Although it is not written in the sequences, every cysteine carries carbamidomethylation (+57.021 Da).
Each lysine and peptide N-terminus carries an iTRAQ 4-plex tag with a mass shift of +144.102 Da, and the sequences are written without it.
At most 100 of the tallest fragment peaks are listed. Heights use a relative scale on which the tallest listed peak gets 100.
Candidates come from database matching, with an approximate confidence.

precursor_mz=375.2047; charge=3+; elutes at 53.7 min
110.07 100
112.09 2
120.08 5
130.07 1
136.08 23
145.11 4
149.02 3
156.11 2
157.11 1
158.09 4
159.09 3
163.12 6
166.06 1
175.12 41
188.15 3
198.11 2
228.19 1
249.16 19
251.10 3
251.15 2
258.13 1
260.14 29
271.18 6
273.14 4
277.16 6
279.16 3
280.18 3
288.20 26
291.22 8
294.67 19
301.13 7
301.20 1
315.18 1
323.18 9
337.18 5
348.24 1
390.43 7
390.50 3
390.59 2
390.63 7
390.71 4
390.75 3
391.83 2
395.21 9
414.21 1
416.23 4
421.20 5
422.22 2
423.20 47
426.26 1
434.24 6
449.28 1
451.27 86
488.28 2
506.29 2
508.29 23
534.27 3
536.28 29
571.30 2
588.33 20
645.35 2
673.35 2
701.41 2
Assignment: DYLHYIR
Reliability: 0.99
Modifications: only the fixed ones; Elemental formula: C50[13C]3H78N13[15N]O13; Monoisotopic mass: 1122.5944 Da; Precursor error: -1.9 ppm; Intensity explained: 83%; Bond coverage: 6 of 6; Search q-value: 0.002; From protein: Small ribosomal subunit protein uS17 (RPS11, P62280); Protein positions: 91-97; Organism: Homo sapiens; Neutral mass: 1122.592 Da; Order not shown by the fragments: none
Peak annotations: y1 (175.12) | y2 (288.20) | y3 (451.27) | y4 (588.33) | y4 2+ (294.67) | y5 (701.41) | b1 (260.14) | b2 (423.20) | b3 (536.28) | b4 (673.35) | b4 2+ (337.18) | y1-H2O (157.11) | y1-NH3 (158.09) | y2-NH3 (271.18) | y3-NH3 (434.24) | y4-NH3 (571.30) | a2 (395.21) | a3 (508.29) | a4 (645.35) | internal-YL-CO (249.16) | internal-LH (251.15) | internal-HY-CO (273.14) | internal-YL (277.16) | internal-HY (301.13) | internal-YLH (414.21) | imm. H (110.07) | imm. R-NH3 (112.09) | imm. Y (136.08) | whole tag (145.11)

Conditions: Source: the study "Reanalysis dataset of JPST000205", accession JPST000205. The sample derives from Homo sapiens. Conditions of this sample: strain: HCT116; material: cells; health: colorectal cancer; itraq mix: metastatic clone (116, 117) vs non-metastatic parent clone (114, 115). Digested with trypsin. Mass spectrometer used: LTQ Orbitrap Velos.